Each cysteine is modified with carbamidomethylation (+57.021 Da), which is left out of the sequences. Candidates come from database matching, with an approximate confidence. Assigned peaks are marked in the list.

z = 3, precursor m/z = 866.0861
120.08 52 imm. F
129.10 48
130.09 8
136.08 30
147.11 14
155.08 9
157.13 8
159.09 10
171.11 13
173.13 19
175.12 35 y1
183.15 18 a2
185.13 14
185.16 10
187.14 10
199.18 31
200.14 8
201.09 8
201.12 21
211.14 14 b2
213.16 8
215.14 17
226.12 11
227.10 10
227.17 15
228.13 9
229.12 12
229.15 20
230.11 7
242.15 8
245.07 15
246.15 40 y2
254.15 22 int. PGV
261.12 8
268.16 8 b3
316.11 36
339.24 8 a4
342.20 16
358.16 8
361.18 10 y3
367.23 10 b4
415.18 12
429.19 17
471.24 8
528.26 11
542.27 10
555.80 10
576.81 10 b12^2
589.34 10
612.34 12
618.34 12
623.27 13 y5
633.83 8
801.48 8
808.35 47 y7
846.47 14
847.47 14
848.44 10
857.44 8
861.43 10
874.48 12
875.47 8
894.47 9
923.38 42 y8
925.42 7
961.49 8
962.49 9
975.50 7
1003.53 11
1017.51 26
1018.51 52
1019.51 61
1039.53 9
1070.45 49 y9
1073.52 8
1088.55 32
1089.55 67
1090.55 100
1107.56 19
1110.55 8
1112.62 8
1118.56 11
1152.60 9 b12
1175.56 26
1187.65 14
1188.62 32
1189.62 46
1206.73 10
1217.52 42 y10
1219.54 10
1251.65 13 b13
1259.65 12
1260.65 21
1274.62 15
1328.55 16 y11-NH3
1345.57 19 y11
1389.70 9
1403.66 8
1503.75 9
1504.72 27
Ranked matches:
1. LPGVKPEGLM[+15.9949]GGVQFFDGQFDDAR [confident, 99%]
Mods: oxidation on M10 | Formula: C116H174N30O36S | Theoretical neutral mass: 2595.2428 Da | Matched intensity: 26% | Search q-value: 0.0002
Likely co-fragmented peptide: LLDEAVAGDNIGCLLR [z=2] - 227.17 -> b2, 342.20 -> b3, 471.24 -> b4, 618.34 -> y5, 1017.51 -> y9, 1088.55 -> y10

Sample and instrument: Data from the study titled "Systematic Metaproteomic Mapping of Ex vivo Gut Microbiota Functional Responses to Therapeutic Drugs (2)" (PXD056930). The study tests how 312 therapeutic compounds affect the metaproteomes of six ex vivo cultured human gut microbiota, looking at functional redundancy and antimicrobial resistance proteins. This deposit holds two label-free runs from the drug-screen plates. Sample details: organism: human gut metagenome; material: feces (ex vivo cultured gut microbiota). The protease here was trypsin. Tandem mass spectra were obtained on Orbitrap Exploris 480 by means of HCD fragmentation.